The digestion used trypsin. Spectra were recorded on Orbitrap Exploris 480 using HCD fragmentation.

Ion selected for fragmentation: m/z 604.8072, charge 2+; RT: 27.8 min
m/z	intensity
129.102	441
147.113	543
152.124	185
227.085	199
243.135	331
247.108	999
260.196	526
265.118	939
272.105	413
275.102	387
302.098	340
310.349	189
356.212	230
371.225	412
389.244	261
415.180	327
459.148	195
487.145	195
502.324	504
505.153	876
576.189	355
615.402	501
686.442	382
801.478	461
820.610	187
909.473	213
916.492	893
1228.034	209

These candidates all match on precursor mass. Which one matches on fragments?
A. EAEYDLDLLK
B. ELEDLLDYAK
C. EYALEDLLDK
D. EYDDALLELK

D, i.e. EYDDALLELK.

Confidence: 99%
Peaks accounted for: 265.118 (a_2+), 916.492 (y_8+), 505.153 (b_4-H2O+), 147.113 (y_1+), 260.196 (y_2+), 502.324 (y_4+), 615.402 (y_5+), 801.478 (y_7+), 129.102 (y_1-H2O+), 371.225 (y_3-H2O+), 275.102 (b_2-H2O+), 686.442 (y_6+), 576.189 (b_5-H2O+), 302.098 (DDA internal), 243.135 (LE internal), 415.180 (DDAL internal), 389.244 (y_3+)